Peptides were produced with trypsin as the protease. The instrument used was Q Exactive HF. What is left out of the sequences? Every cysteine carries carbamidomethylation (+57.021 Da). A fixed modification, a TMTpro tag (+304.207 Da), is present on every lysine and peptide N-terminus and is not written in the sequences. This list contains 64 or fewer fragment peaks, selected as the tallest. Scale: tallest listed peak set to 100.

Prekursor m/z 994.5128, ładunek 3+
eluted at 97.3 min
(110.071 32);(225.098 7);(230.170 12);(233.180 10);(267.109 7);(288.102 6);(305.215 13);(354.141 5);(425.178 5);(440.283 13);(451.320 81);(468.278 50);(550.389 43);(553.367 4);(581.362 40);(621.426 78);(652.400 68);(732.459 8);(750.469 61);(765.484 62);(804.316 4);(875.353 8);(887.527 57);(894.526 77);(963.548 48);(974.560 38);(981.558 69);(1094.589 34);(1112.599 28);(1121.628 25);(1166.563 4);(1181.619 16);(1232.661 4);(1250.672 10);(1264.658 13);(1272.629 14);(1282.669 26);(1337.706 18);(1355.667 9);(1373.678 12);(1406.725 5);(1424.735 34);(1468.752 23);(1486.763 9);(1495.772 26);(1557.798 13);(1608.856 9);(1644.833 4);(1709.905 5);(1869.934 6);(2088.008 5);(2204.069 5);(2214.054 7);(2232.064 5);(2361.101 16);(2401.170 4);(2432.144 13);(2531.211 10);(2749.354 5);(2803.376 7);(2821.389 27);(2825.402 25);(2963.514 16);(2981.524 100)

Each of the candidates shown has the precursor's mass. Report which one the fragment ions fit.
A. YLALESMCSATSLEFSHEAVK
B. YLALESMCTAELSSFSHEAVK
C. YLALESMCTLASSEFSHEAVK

C, that is, YLALESMCTLASSEFSHEAVK.

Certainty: 0.99
Annotated peaks: prec (2981.524) | y1 (451.320) | y3 (621.426) | b5 (894.526) | b6 (981.558) | b3 (652.400) | b4 (765.484) | y4 (750.469) | y5 (887.527) | b1 (468.278) | b6-H2O (963.548) | y2 (550.389) | b2 (581.362) | y6 (974.560) | b7-H2O (1094.589) | y10 (1424.735) | Imm-H (110.071) | b7 (1112.599) | y11 (1495.772) | y7 (1121.628) | b10-H2O (1468.752) | y9 (1337.706) | b18 (2361.101) | b8 (1272.629) | b19 (2432.144) | b11 (1557.798) | a1 (440.283) | tag ion (305.215) | b9 (1373.678) | b20 (2531.211) | y8 (1250.672) | b10 (1486.763) | y12 (1608.856) | b9-H2O (1355.667) | y4-H2O (732.459) | int HE (267.109) | int SH (225.098) | b17-H2O (2214.054) | y14 (1869.934) | b17 (2232.064) | int SHE (354.141) | y13 (1709.905) | a17 (2204.069) | y10-H2O (1406.725) | int SHEA (425.178) | y16 (2088.008) | b12 (1644.833) | y8-H2O (1232.661) | y19 (2401.170) | a2 (553.367)